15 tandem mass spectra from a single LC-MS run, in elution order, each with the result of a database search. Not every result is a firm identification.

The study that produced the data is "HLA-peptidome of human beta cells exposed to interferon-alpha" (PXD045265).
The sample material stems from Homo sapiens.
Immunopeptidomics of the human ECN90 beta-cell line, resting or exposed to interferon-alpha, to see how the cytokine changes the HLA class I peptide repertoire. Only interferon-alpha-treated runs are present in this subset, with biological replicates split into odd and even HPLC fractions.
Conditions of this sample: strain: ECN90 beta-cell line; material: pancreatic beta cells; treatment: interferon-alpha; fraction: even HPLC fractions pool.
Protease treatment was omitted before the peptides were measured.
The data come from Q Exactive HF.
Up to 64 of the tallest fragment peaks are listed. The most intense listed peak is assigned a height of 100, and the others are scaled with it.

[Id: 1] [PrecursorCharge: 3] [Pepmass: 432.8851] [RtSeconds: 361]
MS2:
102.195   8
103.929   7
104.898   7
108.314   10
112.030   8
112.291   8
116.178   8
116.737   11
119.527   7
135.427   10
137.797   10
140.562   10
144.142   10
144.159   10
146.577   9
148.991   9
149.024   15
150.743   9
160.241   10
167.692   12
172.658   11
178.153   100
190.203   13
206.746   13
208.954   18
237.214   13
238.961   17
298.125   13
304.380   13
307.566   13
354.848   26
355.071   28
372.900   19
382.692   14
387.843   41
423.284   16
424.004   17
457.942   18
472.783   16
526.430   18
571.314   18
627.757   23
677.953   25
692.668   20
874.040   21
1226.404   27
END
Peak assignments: nothing assigned
Putative IDs: unidentified

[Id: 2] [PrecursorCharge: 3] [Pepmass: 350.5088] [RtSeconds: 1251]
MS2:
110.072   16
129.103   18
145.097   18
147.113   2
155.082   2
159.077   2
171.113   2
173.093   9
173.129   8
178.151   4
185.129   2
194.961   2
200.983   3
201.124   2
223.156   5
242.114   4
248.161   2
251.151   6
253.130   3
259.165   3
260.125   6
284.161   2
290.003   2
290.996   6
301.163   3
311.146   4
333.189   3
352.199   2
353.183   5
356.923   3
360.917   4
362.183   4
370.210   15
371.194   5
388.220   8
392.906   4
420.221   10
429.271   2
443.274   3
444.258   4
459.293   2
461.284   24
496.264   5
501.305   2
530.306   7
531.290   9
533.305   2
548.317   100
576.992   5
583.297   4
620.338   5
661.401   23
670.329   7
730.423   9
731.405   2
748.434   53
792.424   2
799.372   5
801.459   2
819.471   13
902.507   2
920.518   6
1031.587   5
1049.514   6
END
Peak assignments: 110.072 is immonium H, 670.329 is y6, 1049.514 is precursor, 251.151 is b2, 799.372 is y7, 496.264 is y4, 223.156 is a2, 362.183 is b3-H2O, 583.297 is y5, 253.130 is y2, 352.199 is a3
Putative IDs:
1. HLESSSRPH | 90%
Residues the ladder does not order: H1-L2, S6-R7, P8-H9
Likely co-fragmented peptide: KTASLSGRTK/3 at m/z 350.21, with 147.113 is y1, 248.161 is y2, 388.220 is b4, 461.284 is y4, 501.305 is b5, 548.317 is y5, 661.401 is y6, 748.434 is y7, 801.459 is b8, 819.471 is y8, 902.507 is b9, 920.518 is y9

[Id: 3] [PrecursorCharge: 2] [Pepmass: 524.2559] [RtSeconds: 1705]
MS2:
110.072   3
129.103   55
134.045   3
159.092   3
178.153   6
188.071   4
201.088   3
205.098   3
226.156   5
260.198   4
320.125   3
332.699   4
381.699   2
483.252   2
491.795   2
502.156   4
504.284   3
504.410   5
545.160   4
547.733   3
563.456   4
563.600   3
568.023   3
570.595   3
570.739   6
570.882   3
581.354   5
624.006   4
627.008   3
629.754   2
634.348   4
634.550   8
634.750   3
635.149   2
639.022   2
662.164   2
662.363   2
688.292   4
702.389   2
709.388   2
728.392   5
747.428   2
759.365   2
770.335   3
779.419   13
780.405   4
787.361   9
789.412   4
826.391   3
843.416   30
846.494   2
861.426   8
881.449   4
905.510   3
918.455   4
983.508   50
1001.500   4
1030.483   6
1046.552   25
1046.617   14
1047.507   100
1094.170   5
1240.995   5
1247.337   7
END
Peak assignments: 1047.507 is precursor, 843.416 is b7, 779.419 is b7-CH4SO, 581.354 is b5, 728.392 is b6, 320.125 is y2, 205.098 is y1, 826.391 is b7-NH3, 159.092 is immonium W
Putative IDs:
1. KRAPQM(ox)DW | 90%
Residues the ladder does not order: K1-Q5

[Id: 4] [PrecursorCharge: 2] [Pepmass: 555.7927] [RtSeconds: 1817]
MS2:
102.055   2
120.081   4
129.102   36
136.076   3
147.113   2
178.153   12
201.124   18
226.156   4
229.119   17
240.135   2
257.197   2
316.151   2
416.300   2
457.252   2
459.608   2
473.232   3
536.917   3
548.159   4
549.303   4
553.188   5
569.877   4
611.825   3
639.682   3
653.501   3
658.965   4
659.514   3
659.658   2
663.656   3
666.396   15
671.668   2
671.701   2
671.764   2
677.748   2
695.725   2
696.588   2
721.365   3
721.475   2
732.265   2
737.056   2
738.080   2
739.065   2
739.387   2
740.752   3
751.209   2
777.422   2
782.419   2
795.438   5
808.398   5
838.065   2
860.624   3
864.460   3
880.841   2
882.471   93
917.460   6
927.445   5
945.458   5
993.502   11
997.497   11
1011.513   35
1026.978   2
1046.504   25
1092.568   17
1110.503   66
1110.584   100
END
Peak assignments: 1110.584 is precursor, 882.471 is y7, 1011.513 is y8, 201.124 is a2, 229.119 is b2, 666.396 is y5, 993.502 is y8-H2O, 795.438 is y6, 136.076 is immonium Y, 864.460 is y7-H2O, 777.422 is y6-H2O, 416.300 is y3, 316.151 is b3, 102.055 is immonium E
Putative IDs:
1. VESESYRKI | 95%
Residues the ladder does not order: S5-Y6, R7-I9

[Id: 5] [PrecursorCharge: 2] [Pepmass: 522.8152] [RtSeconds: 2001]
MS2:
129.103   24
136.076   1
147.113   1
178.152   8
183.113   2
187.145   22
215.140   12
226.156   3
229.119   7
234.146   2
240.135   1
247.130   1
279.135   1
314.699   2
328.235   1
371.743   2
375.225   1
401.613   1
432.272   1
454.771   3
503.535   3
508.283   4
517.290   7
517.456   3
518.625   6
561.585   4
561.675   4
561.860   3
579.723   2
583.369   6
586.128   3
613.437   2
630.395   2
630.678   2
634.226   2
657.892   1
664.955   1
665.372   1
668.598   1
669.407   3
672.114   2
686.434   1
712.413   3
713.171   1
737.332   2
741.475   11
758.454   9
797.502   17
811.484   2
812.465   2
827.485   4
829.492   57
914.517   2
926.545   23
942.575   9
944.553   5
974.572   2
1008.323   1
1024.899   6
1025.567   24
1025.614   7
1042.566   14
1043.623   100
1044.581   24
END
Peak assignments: nothing assigned
Putative IDs: none found

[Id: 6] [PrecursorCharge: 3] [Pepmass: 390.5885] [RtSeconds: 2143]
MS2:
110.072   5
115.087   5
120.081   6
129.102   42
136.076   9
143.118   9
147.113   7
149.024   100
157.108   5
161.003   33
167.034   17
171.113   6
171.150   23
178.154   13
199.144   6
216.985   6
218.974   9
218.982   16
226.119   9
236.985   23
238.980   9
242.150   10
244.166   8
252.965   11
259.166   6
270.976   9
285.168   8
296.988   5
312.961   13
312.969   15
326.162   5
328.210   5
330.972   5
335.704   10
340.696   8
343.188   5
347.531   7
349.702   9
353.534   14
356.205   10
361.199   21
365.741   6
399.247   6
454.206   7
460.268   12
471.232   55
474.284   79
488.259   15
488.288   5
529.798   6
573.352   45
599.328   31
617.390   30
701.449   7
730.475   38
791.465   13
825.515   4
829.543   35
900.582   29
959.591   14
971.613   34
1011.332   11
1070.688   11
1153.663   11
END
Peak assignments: 129.102 is y1-H2O, 730.475 is y5, 829.543 is y6, 971.613 is y8, 617.390 is y4, 900.582 is y7, 171.150 is a2, 1070.688 is y9, 242.150 is VAA internal, 147.113 is y1, 199.144 is b2, 365.741 is y5++
Putative IDs:
1. VVAAVIWRKK | 99%
Residues the ladder does not order: W7-K9

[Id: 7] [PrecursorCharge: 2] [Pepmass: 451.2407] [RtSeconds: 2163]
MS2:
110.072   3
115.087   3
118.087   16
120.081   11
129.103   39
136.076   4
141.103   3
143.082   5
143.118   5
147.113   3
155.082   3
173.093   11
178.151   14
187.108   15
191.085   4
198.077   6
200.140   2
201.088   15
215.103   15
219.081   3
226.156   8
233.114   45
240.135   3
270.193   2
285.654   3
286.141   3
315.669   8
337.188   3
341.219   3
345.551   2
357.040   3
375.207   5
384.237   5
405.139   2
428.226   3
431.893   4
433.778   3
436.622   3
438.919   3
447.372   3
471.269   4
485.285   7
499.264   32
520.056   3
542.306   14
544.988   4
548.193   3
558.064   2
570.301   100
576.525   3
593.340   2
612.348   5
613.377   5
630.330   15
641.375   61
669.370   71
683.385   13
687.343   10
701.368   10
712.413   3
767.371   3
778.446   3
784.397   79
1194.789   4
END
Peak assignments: 570.301 is b6, 784.397 is b8, 669.370 is b7, 641.375 is a7, 233.114 is y2, 499.264 is b5, 118.087 is y1, 201.088 is EA internal, 215.103 is y2-H2O, 542.306 is a6, 173.093 is EA-CO internal, 143.082 is AA internal, 471.269 is a5, 285.654 is b6++, 286.141 is AVD internal, 428.226 is b4, 115.087 is AA-CO internal, 767.371 is b8-NH3
Putative IDs:
1. REAAAAVDV | 90%
Residues the ladder does not order: R1-A4

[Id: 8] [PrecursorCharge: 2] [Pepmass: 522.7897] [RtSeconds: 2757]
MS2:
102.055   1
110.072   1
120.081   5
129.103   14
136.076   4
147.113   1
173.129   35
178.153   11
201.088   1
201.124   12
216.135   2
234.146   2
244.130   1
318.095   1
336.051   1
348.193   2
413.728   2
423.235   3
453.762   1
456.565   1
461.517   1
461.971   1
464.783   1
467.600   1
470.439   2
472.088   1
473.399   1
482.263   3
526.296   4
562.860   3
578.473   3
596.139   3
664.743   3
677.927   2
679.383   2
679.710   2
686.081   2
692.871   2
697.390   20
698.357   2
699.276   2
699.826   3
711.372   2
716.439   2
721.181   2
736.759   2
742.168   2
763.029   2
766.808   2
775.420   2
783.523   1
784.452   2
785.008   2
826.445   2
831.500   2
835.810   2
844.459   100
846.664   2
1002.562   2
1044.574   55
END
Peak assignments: 844.459 is y7, 1044.574 is precursor, 173.129 is a2, 697.390 is y6, 129.103 is y1-H2O, 201.124 is b2, 120.081 is immonium F, 482.263 is y4, 348.193 is b3, 679.383 is y6-H2O, 826.445 is y7-H2O, 216.135 is y2-H2O, 234.146 is y2, 413.728 is y7-H2O++, 147.113 is y1
Putative IDs:
1. SIFSKFTSK | 90%
Residues the ladder does not order: S1-I2, S4-K5, F6-T7

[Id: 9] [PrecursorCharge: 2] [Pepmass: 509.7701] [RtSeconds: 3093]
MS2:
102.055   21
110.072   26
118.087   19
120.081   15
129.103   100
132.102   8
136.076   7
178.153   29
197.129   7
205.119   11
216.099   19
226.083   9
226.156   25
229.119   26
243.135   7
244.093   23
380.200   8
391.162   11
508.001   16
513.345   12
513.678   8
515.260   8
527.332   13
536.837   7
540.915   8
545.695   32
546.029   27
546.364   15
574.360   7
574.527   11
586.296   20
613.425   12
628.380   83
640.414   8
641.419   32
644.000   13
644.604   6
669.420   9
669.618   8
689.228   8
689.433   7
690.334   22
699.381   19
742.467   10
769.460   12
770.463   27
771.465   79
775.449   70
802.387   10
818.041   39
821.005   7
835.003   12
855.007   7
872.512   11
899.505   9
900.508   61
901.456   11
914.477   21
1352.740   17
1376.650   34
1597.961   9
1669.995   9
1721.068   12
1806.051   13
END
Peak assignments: 628.380 is y6, 775.449 is y7, 244.093 is b2, 102.055 is immonium E, 118.087 is y1, 216.099 is a2, 120.081 is immonium F, 391.162 is b3, 901.456 is b8, 205.119 is y2, 226.083 is b2-H2O
Putative IDs:
1. NEFPRVASV | 75%
2. another sequence or form | 25%

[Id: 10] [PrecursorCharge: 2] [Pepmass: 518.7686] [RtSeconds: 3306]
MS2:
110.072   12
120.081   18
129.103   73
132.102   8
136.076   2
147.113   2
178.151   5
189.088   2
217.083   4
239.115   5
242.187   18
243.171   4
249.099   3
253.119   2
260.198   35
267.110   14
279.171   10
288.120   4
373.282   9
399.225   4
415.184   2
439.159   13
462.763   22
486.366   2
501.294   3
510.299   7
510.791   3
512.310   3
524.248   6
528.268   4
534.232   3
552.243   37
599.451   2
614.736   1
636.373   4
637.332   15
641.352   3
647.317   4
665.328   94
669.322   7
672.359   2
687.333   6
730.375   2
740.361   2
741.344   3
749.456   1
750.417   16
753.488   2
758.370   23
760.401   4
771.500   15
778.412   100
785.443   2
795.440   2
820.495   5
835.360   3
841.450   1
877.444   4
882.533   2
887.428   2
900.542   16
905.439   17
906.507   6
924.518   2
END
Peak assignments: 758.370 is b7, 120.081 is immonium F, 242.187 is b2, 905.439 is b8, 279.171 is y2, 132.102 is y1, 669.322 is b6-H2O, 687.333 is b6, 877.444 is a8, 741.344 is b7-NH3, 740.361 is b7-H2O, 730.375 is a7, 887.428 is b8-H2O
Putative IDs:
1. KLDENSAFL | 85%
2. another sequence or form | 15%
Residues the ladder does not order: K1-L2, D3-S6
Likely co-fragmented peptide: HEGDIILKI/2 at m/z 519.30, with 260.198 is y2, 267.110 is b2, 373.282 is y3, 439.159 is b4, 486.366 is y4, 552.243 is b5, 599.451 is y5, 665.328 is b6, 771.500 is y7, 778.412 is b7, 900.542 is y8, 906.507 is b8

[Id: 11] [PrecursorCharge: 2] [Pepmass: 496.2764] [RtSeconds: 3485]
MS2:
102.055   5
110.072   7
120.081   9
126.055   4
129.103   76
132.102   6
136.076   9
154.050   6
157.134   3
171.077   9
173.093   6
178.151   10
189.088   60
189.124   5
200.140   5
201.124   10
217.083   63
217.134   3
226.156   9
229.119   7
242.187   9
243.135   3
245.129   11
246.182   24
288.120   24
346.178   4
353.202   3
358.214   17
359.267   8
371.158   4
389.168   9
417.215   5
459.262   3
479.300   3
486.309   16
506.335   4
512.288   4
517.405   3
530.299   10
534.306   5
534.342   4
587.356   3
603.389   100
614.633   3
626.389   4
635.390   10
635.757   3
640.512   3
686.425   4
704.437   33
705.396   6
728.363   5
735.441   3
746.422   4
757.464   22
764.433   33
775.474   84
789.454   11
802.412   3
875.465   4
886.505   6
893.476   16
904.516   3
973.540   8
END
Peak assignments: 603.389 is y5, 775.474 is y7, 217.083 is b2, 189.088 is a2, 704.437 is y6, 288.120 is b3, 757.464 is y7-H2O, 245.129 is PF internal, 389.168 is b4, 120.081 is immonium F, 359.267 is y3, 173.093 is AT internal, 132.102 is y1, 417.215 is ATPF internal, 371.158 is b4-H2O, 346.178 is TPF internal, 686.425 is y6-H2O, 506.335 is y4, 217.134 is PF-CO internal
Putative IDs:
1. TDATPFKVL | 95%
Residues the ladder does not order: T1-D2, K7-V8

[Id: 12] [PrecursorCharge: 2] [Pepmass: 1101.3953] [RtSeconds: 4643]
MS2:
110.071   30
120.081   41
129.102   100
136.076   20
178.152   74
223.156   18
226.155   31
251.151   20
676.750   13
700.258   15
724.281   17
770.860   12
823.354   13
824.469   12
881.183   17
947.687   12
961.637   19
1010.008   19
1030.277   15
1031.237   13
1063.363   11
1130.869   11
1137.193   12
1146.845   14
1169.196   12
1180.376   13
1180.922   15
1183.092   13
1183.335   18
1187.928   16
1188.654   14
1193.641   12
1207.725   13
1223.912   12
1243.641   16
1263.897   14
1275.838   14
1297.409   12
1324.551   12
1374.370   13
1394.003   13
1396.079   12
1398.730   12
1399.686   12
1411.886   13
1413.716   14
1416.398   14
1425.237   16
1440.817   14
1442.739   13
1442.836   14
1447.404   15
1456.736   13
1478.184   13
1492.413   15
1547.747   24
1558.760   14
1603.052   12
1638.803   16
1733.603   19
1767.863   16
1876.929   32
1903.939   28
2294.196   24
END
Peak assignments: nothing assigned
Putative IDs: unknown

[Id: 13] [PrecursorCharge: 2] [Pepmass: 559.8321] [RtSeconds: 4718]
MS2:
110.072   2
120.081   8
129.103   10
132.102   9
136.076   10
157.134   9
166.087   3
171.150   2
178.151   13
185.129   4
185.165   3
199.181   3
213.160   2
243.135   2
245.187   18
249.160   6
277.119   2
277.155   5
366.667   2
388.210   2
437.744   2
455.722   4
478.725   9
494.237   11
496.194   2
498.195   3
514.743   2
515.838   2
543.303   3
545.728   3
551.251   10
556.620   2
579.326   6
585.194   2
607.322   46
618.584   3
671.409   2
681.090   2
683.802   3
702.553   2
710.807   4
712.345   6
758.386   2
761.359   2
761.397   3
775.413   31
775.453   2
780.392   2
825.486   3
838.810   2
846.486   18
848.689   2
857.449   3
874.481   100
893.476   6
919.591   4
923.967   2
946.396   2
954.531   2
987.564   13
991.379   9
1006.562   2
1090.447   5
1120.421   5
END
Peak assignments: 874.481 is b8, 607.322 is b5, 775.413 is b7, 846.486 is a8, 245.187 is y2, 987.564 is b9, 494.237 is b4, 132.102 is y1, 579.326 is a5, 185.165 is VI-CO internal, 857.449 is b8-NH3, 110.072 is immonium H, 437.744 is b8++, 758.386 is b7-NH3, 243.135 is EL internal, 213.160 is VI internal, 388.210 is b7++
Putative IDs:
1. NELHLPAVIL | 95%
Residues the ladder does not order: N1-H4, P6-A7

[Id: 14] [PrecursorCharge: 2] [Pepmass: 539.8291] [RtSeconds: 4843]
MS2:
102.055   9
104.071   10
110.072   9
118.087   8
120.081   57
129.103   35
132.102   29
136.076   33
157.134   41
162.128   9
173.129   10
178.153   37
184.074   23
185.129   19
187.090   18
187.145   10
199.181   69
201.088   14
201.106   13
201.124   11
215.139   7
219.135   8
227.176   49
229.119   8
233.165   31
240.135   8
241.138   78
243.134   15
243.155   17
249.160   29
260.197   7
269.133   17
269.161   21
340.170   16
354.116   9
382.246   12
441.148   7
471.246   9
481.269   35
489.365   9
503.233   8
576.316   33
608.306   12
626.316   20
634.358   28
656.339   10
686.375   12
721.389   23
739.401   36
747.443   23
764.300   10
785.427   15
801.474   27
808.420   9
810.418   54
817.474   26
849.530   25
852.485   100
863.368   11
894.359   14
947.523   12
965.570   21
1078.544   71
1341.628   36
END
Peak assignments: 852.485 is y7, 199.181 is a2, 227.176 is b2, 739.401 is y6, 132.102 is y1, 721.389 is y6-H2O, 965.570 is y8, 269.161 is y2, 626.316 is y5, 382.246 is y3, 608.306 is y5-H2O, 471.246 is ILDE internal, 110.072 is immonium H, 102.055 is immonium E
Putative IDs:
1. LIILDEIHL | 70%
2. ILIIDEIHL | 30%

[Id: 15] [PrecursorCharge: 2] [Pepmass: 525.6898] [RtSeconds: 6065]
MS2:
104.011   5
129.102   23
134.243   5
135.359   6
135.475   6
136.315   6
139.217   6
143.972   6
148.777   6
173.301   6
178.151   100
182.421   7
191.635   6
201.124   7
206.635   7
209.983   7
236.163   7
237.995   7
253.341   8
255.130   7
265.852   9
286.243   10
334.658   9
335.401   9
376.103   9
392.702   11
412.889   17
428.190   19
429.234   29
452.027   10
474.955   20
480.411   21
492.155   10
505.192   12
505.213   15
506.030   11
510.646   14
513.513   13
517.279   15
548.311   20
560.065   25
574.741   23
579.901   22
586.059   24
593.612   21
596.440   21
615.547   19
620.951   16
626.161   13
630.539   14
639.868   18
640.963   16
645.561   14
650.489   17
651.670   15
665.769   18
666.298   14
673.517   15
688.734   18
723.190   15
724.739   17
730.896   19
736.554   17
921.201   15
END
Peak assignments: nothing assigned
Putative IDs: no confident match